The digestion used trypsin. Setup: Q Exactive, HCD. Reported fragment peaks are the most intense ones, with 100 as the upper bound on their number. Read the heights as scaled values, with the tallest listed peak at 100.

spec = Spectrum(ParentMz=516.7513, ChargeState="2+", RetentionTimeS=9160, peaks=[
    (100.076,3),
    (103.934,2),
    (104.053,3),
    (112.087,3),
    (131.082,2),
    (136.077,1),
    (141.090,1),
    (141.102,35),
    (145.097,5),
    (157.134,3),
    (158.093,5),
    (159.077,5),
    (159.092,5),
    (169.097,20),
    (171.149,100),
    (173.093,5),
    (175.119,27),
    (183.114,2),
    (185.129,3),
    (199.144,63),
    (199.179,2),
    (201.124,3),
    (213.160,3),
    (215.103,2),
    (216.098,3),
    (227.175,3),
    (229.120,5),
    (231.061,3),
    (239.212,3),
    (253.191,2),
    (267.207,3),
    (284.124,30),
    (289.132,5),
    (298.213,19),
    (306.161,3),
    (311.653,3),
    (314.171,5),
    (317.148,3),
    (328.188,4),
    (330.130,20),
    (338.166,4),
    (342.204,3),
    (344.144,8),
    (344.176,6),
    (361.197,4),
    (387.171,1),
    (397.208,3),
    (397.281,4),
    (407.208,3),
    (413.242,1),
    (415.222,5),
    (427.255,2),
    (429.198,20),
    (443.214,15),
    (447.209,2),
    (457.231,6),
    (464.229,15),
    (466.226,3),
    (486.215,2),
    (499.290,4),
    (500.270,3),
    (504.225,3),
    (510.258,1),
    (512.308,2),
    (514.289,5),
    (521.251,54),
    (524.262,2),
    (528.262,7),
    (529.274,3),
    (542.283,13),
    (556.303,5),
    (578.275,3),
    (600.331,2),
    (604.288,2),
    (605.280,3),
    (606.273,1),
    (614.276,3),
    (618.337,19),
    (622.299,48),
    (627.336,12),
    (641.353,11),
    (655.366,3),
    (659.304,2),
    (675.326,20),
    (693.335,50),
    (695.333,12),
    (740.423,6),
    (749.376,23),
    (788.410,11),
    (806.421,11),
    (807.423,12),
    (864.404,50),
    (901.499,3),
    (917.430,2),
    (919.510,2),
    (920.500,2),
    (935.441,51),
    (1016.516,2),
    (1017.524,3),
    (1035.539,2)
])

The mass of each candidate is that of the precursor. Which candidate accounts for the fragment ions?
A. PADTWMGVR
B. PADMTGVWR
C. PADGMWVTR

Answer: B
The b and y ion matches total 6 for A, 8 for B and 6 for C.

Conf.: almost certain, 99%
Fragment ions: {"y1": 175.12, "y2": 361.20, "y5": 618.34, "y6": 749.38, "y7": 864.40, "y8": 935.44, "b2": 169.10, "b3": 284.12, "y1-NH3": 158.09, "y2-NH3": 344.18, "y5-H2O": 600.33, "y8-H2O": 917.43, "a2": 141.10, "imm(M)": 104.05, "imm(R-NH3)": 112.09, "imm(W)": 159.09}